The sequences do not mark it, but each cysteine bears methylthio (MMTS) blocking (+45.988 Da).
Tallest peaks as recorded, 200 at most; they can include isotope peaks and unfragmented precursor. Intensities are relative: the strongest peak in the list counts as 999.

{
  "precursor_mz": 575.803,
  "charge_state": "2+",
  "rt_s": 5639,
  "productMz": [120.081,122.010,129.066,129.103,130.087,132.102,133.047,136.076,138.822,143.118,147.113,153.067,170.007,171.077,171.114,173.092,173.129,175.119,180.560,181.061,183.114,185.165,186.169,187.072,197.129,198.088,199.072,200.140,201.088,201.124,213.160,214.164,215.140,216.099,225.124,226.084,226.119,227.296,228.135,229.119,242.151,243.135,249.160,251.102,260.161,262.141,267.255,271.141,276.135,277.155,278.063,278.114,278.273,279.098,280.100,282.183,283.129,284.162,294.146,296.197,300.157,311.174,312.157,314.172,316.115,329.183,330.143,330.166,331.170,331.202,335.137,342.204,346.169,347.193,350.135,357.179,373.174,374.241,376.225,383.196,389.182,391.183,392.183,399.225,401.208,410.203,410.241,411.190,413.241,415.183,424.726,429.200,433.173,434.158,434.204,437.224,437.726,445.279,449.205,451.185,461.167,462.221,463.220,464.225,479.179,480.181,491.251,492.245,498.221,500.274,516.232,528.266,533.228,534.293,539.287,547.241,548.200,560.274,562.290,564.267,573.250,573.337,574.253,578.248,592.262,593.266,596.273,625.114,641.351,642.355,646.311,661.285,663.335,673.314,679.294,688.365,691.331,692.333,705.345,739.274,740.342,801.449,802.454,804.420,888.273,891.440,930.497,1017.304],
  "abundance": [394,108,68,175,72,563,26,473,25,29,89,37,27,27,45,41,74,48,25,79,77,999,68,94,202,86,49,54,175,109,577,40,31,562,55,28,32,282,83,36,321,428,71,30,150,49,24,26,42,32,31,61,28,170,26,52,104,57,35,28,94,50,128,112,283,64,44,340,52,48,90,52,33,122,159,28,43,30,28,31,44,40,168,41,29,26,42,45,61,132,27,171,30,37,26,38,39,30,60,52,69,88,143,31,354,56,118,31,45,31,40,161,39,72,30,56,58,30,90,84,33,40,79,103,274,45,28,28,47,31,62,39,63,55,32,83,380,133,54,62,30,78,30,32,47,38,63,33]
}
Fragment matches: [(132.102, "y1"), (136.076, "imm(Y)"), (185.165, "a2"), (186.169, "a2 isotope"), (213.160, "b2"), (214.164, "b2 isotope"), (242.151, "y2-H2O"), (243.135, "y2-NH3"), (260.161, "y2"), (314.172, "internal-AEI"), (316.115, "internal-DAE"), (329.183, "y3-H2O"), (330.166, "y3-NH3"), (331.170, "y3-NH3 isotope"), (347.193, "y3"), (350.135, "internal-YDA"), (376.225, "b3"), (392.183, "internal-LYD"), (401.208, "internal-AEIS"), (429.200, "internal-DAEI"), (463.220, "internal-LYDA"), (464.225, "internal-LYDA isotope"), (479.179, "internal-YDAE"), (480.181, "internal-YDAE isotope"), (491.251, "b4"), (534.293, "a5"), (562.290, "b5"), (663.335, "a6"), (673.314, "b6-H2O"), (691.331, "b6"), (692.333, "b6 isotope"), (804.420, "b7"), (891.440, "b8")]
Shortlist:
* VLYDAEISQI (confidence 99%)
Chemical formula: C52H83N11O18 | Theoretical neutral mass: 1149.5918 Da | Matched intensity: 46% | Cleavages seen: 8 of 9 | Cleavage: one end was not made by the enzyme | Residues whose order the peaks leave open: V1-L2

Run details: The sample was taken from Arabidopsis thaliana. Recorded for this sample: strain: Col-0; material: seedlings, 7-day-old; extract: streptavidin pull-down of biotinylated proteins, on-bead trypsin digest. The proteins underwent trypsin digestion. The fragmentation method was HCD, and the measurements were made on Orbitrap Exploris 480.